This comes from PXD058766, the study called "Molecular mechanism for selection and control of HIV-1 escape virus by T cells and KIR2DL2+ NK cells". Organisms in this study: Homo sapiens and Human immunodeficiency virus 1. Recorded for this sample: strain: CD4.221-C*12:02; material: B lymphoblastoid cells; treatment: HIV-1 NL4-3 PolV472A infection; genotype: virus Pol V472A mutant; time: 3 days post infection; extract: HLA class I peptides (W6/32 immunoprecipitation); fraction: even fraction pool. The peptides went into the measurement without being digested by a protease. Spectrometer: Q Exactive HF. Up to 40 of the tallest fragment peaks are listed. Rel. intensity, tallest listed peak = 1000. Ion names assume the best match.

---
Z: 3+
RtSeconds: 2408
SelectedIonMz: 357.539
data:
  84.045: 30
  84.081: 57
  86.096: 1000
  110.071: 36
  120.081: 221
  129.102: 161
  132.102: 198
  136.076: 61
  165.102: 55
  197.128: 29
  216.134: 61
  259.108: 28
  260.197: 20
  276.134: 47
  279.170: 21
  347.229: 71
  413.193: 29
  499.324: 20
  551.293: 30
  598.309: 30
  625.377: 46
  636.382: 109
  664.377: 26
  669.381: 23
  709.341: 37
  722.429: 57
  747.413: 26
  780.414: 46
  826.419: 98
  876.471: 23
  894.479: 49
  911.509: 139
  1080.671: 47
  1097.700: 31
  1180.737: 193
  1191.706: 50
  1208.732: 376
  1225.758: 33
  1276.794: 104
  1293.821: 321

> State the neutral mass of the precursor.
1069.595 Da, obtained as 3 × (m/z − 1.00728).

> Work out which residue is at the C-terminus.
Leucine or isoleucine (L/I).

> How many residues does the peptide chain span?
A total of 9 residues.

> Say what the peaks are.
y1 +I = 132.102, b2 +FQ = 276.134, b3 +H = 413.193, b5 +GK = 598.309, b7 +VE = 826.419, b2-NH3 = 259.108, E-H2O immonium = 84.045, K-NH3 immonium = 84.081, L/I immonium = 86.096, H immonium = 110.071, F immonium = 120.081

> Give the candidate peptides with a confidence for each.
1. FQHGKVEII: 0.98

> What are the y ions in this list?
y1.

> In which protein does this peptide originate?
Heat shock-related 70 kDa protein 2 (HSPA2, P54652, Homo sapiens), residues 22 to 30 (shared; other genes: 3).